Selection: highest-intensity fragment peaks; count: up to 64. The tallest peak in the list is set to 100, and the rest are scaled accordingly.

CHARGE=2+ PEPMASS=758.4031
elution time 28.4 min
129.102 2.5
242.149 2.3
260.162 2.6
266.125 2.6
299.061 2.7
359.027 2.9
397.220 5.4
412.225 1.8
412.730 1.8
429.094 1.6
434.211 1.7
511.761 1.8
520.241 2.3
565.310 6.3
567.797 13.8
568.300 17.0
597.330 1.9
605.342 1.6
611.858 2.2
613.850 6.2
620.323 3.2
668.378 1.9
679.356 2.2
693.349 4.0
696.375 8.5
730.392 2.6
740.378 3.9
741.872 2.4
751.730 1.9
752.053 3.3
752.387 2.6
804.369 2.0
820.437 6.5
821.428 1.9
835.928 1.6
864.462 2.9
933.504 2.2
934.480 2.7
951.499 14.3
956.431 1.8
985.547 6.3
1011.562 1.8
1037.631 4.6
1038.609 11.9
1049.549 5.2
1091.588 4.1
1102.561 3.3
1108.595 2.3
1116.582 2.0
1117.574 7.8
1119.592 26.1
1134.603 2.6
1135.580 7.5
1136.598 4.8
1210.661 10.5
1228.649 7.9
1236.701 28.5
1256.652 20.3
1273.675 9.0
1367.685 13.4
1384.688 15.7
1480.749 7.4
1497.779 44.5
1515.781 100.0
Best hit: QPRNSLPASPAHQL, probability 99%
Modifications: none; Chemical formula: C65H106N22O20; Precursor mass error: -2.5 ppm; Protein's organism: Homo sapiens; Observed mass: 1514.792 Da
Annotation: 260.162 is y2, 397.220 is y3, 565.310 is y5, 820.437 is y8, 933.504 is y9, 1134.603 is y11, 567.797 is y11²⁺, 696.375 is b6, 864.462 is b8, 951.499 is b9, 1119.592 is b11, 1256.652 is b12, 1384.688 is b13, 242.149 is y2-H2O, 1116.582 is y11-H2O, 1117.574 is y11-NH3, 1273.675 is y12-NH3, 679.356 is b6-NH3, 934.480 is b9-NH3, 1102.561 is b11-NH3, 620.323 is b12-NH3²⁺, 1367.685 is b13-NH3, 1228.649 is a12, 434.211 is internal-PAHQ, 568.300 is y11²⁺ 13C

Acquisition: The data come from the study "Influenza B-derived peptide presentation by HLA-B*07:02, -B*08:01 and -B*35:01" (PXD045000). Organism of origin: Homo sapiens. Conditions of this sample: strain: C1R.B*07:02; material: B-lymphoblastoid cells; genotype: transfected with HLA-B*07:02; treatment: uninfected; extract: HLA class I peptides immunopurified with W6/32 antibody; fraction: pool 3. Measurement was carried out with no protease digestion. The experiment used Q Exactive as its mass spectrometer.